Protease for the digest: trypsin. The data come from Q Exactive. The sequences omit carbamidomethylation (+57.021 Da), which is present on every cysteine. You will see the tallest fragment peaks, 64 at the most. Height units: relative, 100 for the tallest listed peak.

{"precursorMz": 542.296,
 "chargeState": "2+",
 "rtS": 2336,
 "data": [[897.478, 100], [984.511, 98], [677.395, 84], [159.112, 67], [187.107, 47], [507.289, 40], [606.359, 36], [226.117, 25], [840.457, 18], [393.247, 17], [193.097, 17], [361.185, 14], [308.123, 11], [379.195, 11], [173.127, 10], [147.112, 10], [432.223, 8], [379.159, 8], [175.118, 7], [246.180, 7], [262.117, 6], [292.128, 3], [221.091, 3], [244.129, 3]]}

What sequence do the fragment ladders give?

The precursor at m/z 542.296, charge 2+, has a neutral mass of 1082.577 Da.

y ladder, read from the C-terminal end, beginning with water plus a proton (19.018):
y1 147.112: +128.094 = K
y2 246.180: +99.068 = V
y3 393.247: +147.067 = F
y4 507.289: +114.042 = N
y5 606.359: +99.070 = V
y6 677.395: +71.036 = A
y7 840.457: +163.062 = Y
y8 897.478: +57.021 = G
y9 984.511: +87.033 = S
Taking the last y ion from MH+ leaves 99.07 = V

b ladder, starting at 1.007 for a proton, read from the N-terminus:
b2 187.107: +186.100 = a gap consistent with S + V
b3 244.129: +57.022 = G

Peptide: VSGYAVNFVK | calculated mass: 1082.576 Da.

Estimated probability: 0.99
Peak annotations: 147.112 y1 +K, 246.180 y2 +V, 393.247 y3 +F, 507.289 y4 +N, 606.359 y5 +V, 677.395 y6 +A, 840.457 y7 +Y, 897.478 y8 +G, 984.511 y9 +S, 187.107 b2 +VS, 244.129 b3 +G, 226.117 b3-H2O, 159.112 a2, 193.097 int(GY-CO), 221.091 int(GY), 262.117 int(NF), 292.128 int(GYA), 308.123 int(SGY), 361.185 int(VNF), 379.159 int(SGYA), 432.223 int(AVNF)